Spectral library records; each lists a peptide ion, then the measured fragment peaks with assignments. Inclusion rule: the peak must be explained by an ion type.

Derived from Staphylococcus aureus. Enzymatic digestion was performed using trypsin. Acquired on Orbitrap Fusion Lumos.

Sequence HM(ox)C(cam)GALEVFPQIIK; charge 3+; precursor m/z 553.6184
973.57 = 15.2 <y8>
955.56 = 5.6 <y8-18>
914.38 = 27.3 <b8>
844.53 = 28.2 <y7>
815.32 = 85.1 <b7>
751.32 = 11.8 <b7-64>
745.46 = 44.7 <y6>
686.28 = 39.7 <b6>
658.28 = 5.3 <a6>
622.28 = 9.0 <b6-64>
598.39 = 100.0 <y5>
573.19 = 71.1 <b5>
545.20 = 9.4 <a5>
509.19 = 7.6 <b5-64>
502.15 = 6.3 <b4>
501.34 = 4.3 <y4>
486.27 = 4.9 <internal FPQI>
452.29 = 12.0 <internal PQII>
373.28 = 6.9 <y3>
373.18 = 3.7 <internal FPQ>
339.20 = 28.4 <internal PQI>
299.70 = 10.2 <y5^2+>
285.10 = 6.2 <b2>
260.19 = 3.9 <y2>
251.58 = 2.8 <b4^2+>
243.13 = 5.5 <internal LE>
226.12 = 17.9 <internal PQ>
215.14 = 2.9 <internal LE-28>
187.14 = 4.7 <y3^2+>
147.11 = 6.0 <y1>
130.09 = 3.1 <y1-17>
129.10 = 3.1 <y1-18>
120.08 = 26.4 <Imm-F>
110.07 = 3.2 <Imm-H>
Match confidence: 99%

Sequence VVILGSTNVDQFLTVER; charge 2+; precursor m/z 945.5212
1691.88 = 7.7 <y15>
1578.80 = 44.1 <y14>
1465.73 = 100.0 <y13>
1408.70 = 35.1 <y12>
1321.66 = 13.5 <y11>
1220.62 = 29.4 <y10>
1106.57 = 11.3 <y9>
1007.52 = 31.3 <y8>
892.49 = 29.3 <y7>
875.47 = 3.7 <y7-17>
764.43 = 8.4 <y6>
617.36 = 4.2 <y5>
504.28 = 11.0 <y4>
312.23 = 17.3 <b3>
304.16 = 3.3 <y2>
229.12 = 2.3 <internal VE>
227.17 = 3.9 <internal IL>
213.16 = 5.7 <internal VI>
201.12 = 3.3 <internal TV>
199.18 = 2.8 <internal IL-28>
199.14 = 36.8 <b2>
185.16 = 5.2 <internal VI-28>
175.12 = 6.7 <y1>
171.15 = 13.2 <a2>
120.08 = 2.9 <Imm-F>
Match confidence: 99%